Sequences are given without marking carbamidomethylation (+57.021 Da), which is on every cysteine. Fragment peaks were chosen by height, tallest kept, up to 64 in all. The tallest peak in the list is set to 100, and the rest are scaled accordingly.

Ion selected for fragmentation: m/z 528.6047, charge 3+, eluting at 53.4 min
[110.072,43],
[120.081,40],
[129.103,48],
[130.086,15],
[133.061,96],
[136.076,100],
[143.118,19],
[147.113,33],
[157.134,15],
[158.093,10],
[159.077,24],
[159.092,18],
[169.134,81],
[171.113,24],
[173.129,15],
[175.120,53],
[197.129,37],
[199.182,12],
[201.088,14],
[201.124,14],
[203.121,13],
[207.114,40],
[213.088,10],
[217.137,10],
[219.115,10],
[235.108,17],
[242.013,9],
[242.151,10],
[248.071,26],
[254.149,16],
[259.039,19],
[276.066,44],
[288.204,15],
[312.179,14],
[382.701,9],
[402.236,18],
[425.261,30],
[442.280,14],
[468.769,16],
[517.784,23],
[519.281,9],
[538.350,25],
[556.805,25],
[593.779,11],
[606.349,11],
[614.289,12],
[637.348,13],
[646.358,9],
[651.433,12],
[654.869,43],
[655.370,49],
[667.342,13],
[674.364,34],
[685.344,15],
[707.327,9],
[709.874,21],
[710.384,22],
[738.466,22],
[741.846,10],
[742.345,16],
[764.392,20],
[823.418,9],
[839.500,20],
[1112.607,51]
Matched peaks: 175.120 = y1, 1112.607 = y10, 655.370 = y12^2+ 13C, 276.066 = b2, 110.072 = immonium H, 654.869 = y12^2+, 425.261 = y3, 248.071 = a2, 538.350 = y4, 556.805 = y10^2+, 738.466 = y6, 839.500 = y7, 254.149 = int PVG, 312.179 = y2, 651.433 = y5, 606.349 = y11^2+, 158.093 = y1-NH3, 646.358 = y12-NH3^2+
Candidate: DCPVGSETSLIIHR
Est. probability: 0.99
Other contenders: none found
Elemental formula: C66H110N20O23S; Calculated monoisotopic mass: 1582.7773 Da; Precursor error: +9.4 ppm; Bonds covered: 10 of 13; Measured neutral mass: 1582.792 Da; Order not shown by the fragments: D1-C2, G5-E7

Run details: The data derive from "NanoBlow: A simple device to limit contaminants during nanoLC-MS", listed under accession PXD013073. The specimen is from Mus musculus. The sample: material: brain tryptic digest; dose: 100 ng peptide injected. The peptides come from proteins digested with trypsin. The measurements used Q Exactive as the mass spectrometer and HCD for fragmentation.